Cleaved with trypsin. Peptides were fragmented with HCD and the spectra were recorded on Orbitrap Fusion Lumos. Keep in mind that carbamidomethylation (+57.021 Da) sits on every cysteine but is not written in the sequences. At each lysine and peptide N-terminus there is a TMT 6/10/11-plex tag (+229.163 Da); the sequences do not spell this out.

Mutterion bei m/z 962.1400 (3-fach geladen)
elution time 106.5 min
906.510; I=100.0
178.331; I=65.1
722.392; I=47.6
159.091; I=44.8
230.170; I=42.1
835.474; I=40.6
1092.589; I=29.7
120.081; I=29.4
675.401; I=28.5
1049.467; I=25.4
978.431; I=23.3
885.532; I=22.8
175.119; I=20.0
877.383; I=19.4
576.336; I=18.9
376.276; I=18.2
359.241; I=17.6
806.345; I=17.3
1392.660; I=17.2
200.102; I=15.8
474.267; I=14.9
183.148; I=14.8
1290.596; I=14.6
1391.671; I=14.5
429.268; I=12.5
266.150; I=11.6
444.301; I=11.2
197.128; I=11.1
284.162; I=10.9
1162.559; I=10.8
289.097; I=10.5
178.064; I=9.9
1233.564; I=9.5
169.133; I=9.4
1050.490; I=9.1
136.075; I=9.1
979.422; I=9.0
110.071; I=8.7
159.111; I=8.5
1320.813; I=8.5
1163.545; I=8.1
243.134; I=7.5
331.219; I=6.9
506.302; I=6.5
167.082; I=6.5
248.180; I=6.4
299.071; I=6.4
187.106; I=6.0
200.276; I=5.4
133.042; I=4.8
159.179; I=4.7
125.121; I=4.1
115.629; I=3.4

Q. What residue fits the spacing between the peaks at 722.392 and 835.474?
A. Peak-to-peak difference 113.082; matches leucine or isoleucine (L/I), residue mass 113.084.

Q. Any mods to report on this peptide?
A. No, nothing to report.

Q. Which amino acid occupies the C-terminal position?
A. It is arginine (R).

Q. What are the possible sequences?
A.
1) TIYDIAWCQLTGALATACGDDAIR (prob. 99%)

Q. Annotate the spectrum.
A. b6 = 906.510, b4 = 722.392, W immonium = 159.091, tag ion = 230.170, b5 = 835.474, b7 = 1092.589, y10 = 1049.467, y9 = 978.431, y1 = 175.119, y8 = 877.383, y3 = 359.241, y7 = 806.345, y4 = 474.267, y13 = 1290.596, y14 = 1391.671, b2 = 444.301, y11 = 1162.559, internal CQ = 289.097, Y immonium = 136.075, b1 = 331.219, C(cam) immonium = 133.042

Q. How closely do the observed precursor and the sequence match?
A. The m/z calculates to 962.1439, so the error is -4.0 ppm.